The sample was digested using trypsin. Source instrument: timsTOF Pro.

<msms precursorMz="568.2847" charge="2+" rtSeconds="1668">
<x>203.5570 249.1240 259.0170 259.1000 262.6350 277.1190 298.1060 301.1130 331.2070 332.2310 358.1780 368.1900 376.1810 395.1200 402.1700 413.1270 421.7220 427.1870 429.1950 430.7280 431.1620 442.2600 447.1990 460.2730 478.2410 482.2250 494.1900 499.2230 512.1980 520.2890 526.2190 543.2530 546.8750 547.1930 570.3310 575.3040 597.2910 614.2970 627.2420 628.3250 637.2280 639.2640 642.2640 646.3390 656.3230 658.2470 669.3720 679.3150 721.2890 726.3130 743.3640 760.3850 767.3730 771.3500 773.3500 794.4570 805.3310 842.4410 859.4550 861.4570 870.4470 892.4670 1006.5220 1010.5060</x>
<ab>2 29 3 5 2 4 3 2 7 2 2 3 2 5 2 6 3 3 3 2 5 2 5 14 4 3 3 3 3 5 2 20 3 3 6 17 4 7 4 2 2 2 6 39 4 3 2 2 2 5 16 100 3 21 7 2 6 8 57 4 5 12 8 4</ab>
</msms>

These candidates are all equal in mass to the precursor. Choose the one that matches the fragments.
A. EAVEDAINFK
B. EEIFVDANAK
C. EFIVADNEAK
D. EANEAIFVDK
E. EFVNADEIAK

EFVNADEIAK, option E.

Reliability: almost certain, 99%
What each peak is: {"a2": 249.1240, "b2": 277.1190, "internal-NAD": 301.1130, "b3-18": 358.1780, "b3": 376.1810, "y8-17^2+": 421.7220, "internal-ADEI": 429.1950, "y4-18": 442.2600, "y4": 460.2730, "b5-18": 543.2530, "y5": 575.3040, "y6-18": 628.3250, "y6": 646.3390, "y7-17": 743.3640, "y7": 760.3850, "b7": 805.3310, "y8-17": 842.4410, "y8": 859.4550, "y9": 1006.5220}